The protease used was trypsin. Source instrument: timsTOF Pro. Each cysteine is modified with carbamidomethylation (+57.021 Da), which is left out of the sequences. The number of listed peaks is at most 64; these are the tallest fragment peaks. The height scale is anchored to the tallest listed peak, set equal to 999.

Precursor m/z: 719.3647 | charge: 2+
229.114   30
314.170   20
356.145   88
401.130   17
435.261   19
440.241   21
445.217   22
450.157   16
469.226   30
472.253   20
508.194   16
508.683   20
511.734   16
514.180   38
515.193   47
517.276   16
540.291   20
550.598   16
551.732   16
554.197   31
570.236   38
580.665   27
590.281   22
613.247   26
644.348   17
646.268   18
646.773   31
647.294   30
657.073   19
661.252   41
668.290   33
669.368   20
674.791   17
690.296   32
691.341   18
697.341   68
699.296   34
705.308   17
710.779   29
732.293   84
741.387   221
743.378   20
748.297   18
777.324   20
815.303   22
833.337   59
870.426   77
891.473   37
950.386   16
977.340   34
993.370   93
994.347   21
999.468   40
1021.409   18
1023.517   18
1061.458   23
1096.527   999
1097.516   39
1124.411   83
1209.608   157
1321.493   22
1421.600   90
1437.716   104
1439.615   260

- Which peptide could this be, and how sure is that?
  {"LDLPEEPTAEAPR": "very high"}

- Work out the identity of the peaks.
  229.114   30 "b(2)"
314.170   20 "?"
356.145   88 "internal PEE"
401.130   17 "?"
435.261   19 "?"
440.241   21 "?"
445.217   22 "?"
450.157   16 "?"
469.226   30 "internal LPEE"
472.253   20 "y(4)"
508.194   16 "?"
508.683   20 "?"
511.734   16 "?"
514.180   38 "?"
515.193   47 "?"
517.276   16 "?"
540.291   20 "?"
550.598   16 "?"
551.732   16 "?"
554.197   31 "?"
570.236   38 "?"
580.665   27 "?"
590.281   22 "?"
613.247   26 "?"
644.348   17 "y(6)"
646.268   18 "?"
646.773   31 "?"
647.294   30 "?"
657.073   19 "?"
661.252   41 "?"
668.290   33 "?"
669.368   20 "?"
674.791   17 "?"
690.296   32 "?"
691.341   18 "?"
697.341   68 "b(6)"
699.296   34 "?"
705.308   17 "?"
710.779   29 "?"
732.293   84 "?"
741.387   221 "y(7)"
743.378   20 "?"
748.297   18 "?"
777.324   20 "?"
815.303   22 "?"
833.337   59 "?"
870.426   77 "y(8)"
891.473   37 "?"
950.386   16 "?"
977.340   34 "?"
993.370   93 "?"
994.347   21 "?"
999.468   40 "y(9)"
1021.409   18 "?"
1023.517   18 "?"
1061.458   23 "?"
1096.527   999 "y(10)"
1097.516   39 "?"
1124.411   83 "?"
1209.608   157 "y(11)"
1321.493   22 "?"
1421.600   90 "?"
1437.716   104 "precursor"
1439.615   260 "?"

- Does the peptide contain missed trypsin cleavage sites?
  Missed sites: 0.

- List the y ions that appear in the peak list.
  y4, y6, y7, y8, y9, y10 and y11.

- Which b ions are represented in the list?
  b2 and b6.

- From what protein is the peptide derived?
  Vitamin B12-dependent ribonucleotide reductase (CCNA_01966, A0A0H3C970), residues 648 to 660.